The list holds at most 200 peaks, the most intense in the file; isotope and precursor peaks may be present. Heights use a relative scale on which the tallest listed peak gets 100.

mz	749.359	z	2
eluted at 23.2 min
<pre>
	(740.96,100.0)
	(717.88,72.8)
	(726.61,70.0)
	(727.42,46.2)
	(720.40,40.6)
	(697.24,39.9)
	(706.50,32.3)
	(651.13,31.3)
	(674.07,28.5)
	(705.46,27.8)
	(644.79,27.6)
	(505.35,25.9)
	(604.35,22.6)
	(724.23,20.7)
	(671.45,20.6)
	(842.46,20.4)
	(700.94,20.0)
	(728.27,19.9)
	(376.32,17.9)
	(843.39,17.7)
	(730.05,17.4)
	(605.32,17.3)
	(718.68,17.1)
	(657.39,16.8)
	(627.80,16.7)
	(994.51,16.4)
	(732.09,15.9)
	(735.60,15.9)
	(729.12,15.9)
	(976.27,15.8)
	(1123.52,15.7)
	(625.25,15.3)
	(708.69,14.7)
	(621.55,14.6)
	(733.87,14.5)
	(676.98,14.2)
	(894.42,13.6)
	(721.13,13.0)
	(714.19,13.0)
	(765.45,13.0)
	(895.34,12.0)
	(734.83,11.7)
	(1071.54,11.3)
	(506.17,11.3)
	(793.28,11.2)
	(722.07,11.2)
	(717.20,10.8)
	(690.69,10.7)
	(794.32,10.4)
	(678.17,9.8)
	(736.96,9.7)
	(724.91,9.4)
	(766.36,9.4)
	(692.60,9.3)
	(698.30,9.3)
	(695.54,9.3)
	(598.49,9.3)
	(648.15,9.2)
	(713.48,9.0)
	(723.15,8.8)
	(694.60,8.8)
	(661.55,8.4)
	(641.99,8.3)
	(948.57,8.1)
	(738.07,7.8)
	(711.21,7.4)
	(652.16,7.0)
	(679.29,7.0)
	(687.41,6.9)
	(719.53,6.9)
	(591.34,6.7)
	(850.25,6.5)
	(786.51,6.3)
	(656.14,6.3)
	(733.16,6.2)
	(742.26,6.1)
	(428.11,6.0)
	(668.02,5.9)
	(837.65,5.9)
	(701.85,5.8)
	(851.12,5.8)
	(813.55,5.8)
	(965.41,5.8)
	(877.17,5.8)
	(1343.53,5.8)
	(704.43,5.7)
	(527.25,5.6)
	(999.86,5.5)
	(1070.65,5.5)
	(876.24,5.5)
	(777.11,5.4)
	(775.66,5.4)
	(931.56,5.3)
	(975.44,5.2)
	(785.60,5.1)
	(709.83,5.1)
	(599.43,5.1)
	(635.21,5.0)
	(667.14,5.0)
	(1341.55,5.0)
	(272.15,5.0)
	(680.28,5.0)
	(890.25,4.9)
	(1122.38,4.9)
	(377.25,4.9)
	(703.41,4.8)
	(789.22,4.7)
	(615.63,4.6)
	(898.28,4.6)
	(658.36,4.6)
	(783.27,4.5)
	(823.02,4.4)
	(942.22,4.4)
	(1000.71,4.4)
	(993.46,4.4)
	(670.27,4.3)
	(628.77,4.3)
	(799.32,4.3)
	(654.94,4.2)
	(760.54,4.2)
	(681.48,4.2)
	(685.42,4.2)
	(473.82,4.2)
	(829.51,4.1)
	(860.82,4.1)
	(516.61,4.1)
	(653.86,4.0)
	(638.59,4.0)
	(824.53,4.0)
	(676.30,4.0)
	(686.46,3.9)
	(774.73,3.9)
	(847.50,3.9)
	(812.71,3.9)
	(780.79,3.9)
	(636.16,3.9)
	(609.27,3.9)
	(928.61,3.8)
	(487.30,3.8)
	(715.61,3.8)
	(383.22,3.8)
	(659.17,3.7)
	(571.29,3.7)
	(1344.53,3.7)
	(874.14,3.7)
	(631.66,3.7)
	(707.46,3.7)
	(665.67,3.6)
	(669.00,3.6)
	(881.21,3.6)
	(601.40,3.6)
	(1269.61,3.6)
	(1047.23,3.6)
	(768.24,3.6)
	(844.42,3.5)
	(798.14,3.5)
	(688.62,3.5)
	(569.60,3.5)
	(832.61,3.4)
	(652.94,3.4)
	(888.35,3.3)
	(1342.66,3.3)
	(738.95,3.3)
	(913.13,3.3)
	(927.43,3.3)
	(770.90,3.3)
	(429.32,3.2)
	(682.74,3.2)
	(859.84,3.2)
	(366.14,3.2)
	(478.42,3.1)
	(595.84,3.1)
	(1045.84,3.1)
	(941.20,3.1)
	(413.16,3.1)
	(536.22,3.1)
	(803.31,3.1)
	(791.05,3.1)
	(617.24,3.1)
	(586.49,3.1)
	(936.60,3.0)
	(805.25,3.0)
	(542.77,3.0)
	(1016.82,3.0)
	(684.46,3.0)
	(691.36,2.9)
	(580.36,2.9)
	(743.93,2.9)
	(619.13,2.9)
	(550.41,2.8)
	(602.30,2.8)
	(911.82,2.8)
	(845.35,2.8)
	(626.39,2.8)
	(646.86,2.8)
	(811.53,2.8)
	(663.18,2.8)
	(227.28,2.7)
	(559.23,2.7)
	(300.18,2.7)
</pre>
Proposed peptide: C[+125.0477]AQC[+125.0477]HTVEK[+229.1629]
Probability: 99%
Not ruled out: none
Chemical formula: C60[13C]4H101N16[15N]O20S2 | Calculated monoisotopic mass: 1496.6955 Da | Explained intensity: 11% | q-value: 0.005 | Measured neutral mass: 1496.703 Da | Order taken from the database: C1-A2
Interpreted peaks:
a2 272.15
b2 300.18
y1 376.32
y1 M+1 377.25
b3 428.11
y2-H2O 487.30
y2 505.35
y2 M+1 506.17
y3 604.35
y4-H2O 687.41
y4 705.46
b5 793.28
y5-H2O 824.53
y5 842.46
b6 894.42
b7-H2O 975.44
b7 993.46
y6 1070.65
b8 1122.38

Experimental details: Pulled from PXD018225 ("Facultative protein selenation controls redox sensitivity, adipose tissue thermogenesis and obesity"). The sample is from Mus musculus. Protein cleavage by trypsin. Mass spectrometer: LTQ Orbitrap Velos. Fragmentation method: CID. Low-resolution MS/MS; allow 0.5 m/z on fragment masses.